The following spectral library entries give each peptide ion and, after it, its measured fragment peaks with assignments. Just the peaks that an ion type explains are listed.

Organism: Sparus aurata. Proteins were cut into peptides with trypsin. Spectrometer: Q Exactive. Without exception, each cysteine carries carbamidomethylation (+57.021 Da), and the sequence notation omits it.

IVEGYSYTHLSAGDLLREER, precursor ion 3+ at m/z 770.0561
175.118	30	y1
185.164	85	a2
213.159	34	b2
216.096	6	internal SAG
286.138	6	internal VEG
304.160	14	y2
399.222	8	b4
573.293	7	y10^2+
629.838	9	y11^2+
656.322	11	y17^3+
698.366	18	y12^2+
747.347	15	b14^2+
748.890	24	y13^2+
815.469	14	y6
830.421	17	y14^2+
830.921	21	y14^2+ iso1
860.434	6	b16^2+
873.937	40	y15^2+
955.467	19	y16^2+
975.470	7	y17-17^2+
983.978	52	y17^2+
1039.496	17	y18-18^2+
1048.499	100	y18^2+
1098.034	16	y19^2+
Estimated confidence: almost certain, 99%

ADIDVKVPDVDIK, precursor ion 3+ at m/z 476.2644
101.107	3	K immonium
129.102	100	y1-18
130.086	18	y1-17
147.112	42	y1
159.076	20	a2
187.071	19	b2
242.185	4	y2-18
260.196	35	y2
312.154	5	internal VPD
327.237	4	internal VKV
343.196	4	internal DVK
343.688	4	y6^2+
344.144	12	internal DID
375.220	4	y3
415.180	5	b4
427.180	24	internal PDVD
442.264	11	internal DVKV
443.214	3	internal DIDV
456.281	3	y4-18
457.270	4	y8^2+
474.291	11	y4
506.803	4	y9^2+
514.247	3	b5
540.264	7	internal PDVDI
564.317	8	y10^2+
589.315	5	y5
620.858	3	y11^2+
686.369	48	y6
785.436	16	y7
913.532	8	y8
Estimated confidence: almost certain, 99%

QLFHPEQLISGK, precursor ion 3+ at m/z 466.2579
101.071	19	a1
102.055	10	E immonium
110.071	56	H immonium
120.080	100	F immonium
129.102	45	y1-18
130.086	23	y1-17
147.112	30	y1
173.128	4	internal IS-28
183.112	3	internal IS-18
186.123	8	y2-18
187.107	3	y2-17
199.106	7	internal PE-28
201.122	10	internal IS
204.133	23	y2
214.154	10	a2
224.138	13	b2-18
225.122	5	b2-17
227.101	7	internal PE
235.117	6	internal HP
242.149	6	b2
257.138	10	internal FH-28
285.133	20	internal FH
291.165	43	y3
355.159	10	internal PEQ
367.683	5	b6-18^2+
371.206	10	b3-18
404.248	18	y4
431.711	12	b7-18^2+
436.246	11	y8^2+
460.252	7	precursor-18^3+
468.243	8	internal PEQL
504.775	4	y9^2+
508.264	10	b4-18
509.245	12	b4-17
517.332	10	y5
581.327	4	internal PEQLI
628.363	5	y6-17
645.389	6	y6
735.342	11	b6-17
752.367	7	b6
774.430	8	y7
854.457	4	y8-17
863.400	13	b7-17
871.482	15	y8
976.486	5	b8-17
Estimated confidence: almost certain, 99%